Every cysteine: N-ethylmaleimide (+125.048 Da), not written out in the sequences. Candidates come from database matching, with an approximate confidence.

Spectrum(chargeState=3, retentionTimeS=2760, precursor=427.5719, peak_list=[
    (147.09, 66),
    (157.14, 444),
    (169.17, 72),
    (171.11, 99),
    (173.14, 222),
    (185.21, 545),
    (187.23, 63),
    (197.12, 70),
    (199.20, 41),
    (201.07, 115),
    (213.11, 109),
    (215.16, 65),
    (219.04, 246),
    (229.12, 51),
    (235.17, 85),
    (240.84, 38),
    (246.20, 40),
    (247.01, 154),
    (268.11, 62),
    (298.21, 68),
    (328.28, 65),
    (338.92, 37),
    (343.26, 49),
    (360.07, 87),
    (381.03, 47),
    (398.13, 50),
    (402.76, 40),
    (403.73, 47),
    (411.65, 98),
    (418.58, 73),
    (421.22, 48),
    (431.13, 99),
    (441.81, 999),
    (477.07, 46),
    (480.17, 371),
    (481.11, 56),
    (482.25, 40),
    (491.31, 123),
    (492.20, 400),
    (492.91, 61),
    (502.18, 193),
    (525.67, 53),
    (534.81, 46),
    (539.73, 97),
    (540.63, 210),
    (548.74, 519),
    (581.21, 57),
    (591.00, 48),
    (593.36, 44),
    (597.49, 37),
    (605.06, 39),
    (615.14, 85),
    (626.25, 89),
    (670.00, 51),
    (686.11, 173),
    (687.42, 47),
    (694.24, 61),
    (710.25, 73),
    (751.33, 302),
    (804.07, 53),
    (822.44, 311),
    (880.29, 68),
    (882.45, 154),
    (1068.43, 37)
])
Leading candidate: VIDMAGTLPHVK
Estimated confidence: firm, 99%
Other possibilities: none
Precursor mass error: -1.5 ppm
Matched intensity: 30%
Bond coverage: 9 of 11
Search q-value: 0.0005
Peaks accounted for:
* 147.09 = y1
* 185.21 = a2
* 213.11 = b2
* 229.12 = y2-NH3
* 246.20 = y2
* 328.28 = b3
* 411.65 = y8^2
* 431.13 = a4
* 480.17 = y4
* 481.11 = y4 iso1
* 502.18 = a5
* 534.81 = y10^2
* 593.36 = y5
* 694.24 = y6
* 751.33 = y7
* 822.44 = y8
* 1068.43 = y10

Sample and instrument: enzyme=trypsin. MS instrument: Orbitrap Fusion Lumos | fragmentation: HCD. Fragments were measured at unit resolution, so match them within 0.5 m/z.